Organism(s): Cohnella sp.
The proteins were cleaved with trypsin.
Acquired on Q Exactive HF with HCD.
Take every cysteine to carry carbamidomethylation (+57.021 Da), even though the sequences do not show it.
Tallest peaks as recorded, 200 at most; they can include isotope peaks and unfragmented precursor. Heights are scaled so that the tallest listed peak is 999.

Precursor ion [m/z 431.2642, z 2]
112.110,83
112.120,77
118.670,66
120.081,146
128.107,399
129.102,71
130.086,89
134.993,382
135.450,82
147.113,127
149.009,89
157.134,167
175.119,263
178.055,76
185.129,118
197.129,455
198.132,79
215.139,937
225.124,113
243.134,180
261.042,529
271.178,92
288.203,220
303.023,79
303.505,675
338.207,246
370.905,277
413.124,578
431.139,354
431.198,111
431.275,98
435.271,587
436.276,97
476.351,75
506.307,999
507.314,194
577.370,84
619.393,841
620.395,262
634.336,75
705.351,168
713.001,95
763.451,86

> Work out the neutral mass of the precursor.
Computed: 860.514 Da. Method: (m/z − 1.00728) × 2.

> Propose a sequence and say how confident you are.
EILAFLR (prob. 98%)

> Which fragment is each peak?
* 120.081 = F immonium
* 157.134 = internal-LA-28
* 175.119 = y1
* 185.129 = internal-LA
* 215.139 = a2
* 225.124 = b2-18
* 243.134 = b2
* 271.178 = y2-17
* 288.203 = y2
* 338.207 = b3-18
* 435.271 = y3
* 436.276 = y3 M+1
* 506.307 = y4
* 507.314 = y4 M+1
* 619.393 = y5
* 620.395 = y5 M+1

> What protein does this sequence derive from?
DNA ligase (ligA, A0ABT6TU96, Cohnella hashimotonis), residues 244 to 250.

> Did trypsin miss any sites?
No.

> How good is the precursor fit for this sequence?
Calculated m/z: 431.2633; error: +2.2 ppm.

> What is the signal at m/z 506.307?
That's y4 at m/z 506.307, in other words the last 4 residues (AFLR), charge 1+.